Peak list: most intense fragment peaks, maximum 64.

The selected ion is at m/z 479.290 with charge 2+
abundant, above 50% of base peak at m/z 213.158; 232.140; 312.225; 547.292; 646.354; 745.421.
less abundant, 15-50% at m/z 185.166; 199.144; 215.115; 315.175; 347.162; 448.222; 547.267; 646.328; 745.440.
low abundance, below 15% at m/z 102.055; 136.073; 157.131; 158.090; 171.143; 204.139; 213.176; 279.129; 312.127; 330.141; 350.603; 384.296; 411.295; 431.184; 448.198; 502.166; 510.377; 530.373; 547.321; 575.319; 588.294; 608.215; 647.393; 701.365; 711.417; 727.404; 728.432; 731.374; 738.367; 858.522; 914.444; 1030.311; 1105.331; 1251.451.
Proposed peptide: VLVVVTDGR
Certainty: 0.99
Formula: C42H76N12O13
Cleavages seen: 6 of 8
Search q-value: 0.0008
Source protein: Collagen alpha-1(XII) chain (Col12a1, Q60847)
Protein positions: 2430-2438
What each peak is:
232.14 → y2+
547.29 → y5+
213.16 → b2+
646.35 → y6+
745.42 → y7+
312.23 → b3+
448.22 → y4+
185.17 → a2+
347.16 → y3+
199.14 → internal VV
215.12 → y2-NH3+
411.30 → b4+
330.14 → y3-NH3+
158.09 → y1-NH3+
431.18 → y4-NH3+
727.40 → y7-H2O+

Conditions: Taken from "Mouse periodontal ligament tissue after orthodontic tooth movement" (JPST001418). Organism: Mus musculus. The study profiles the extracellular matrix proteome of mouse molar periodontal ligament and how it changes under mechanical loading. Orthodontic tooth movement was induced with a coil spring for 14 days, the contralateral molar served as control, and the mesial (compression) and distal (tension) sides of the ligament were laser-microdissected and analysed separately. The sample: strain: C57BL/6J; material: periodontal ligament, distal side (tension); treatment: none (contralateral control molar); time: 14 days. The proteins underwent trypsin digestion. The instrument in this experiment was TripleTOF 5600.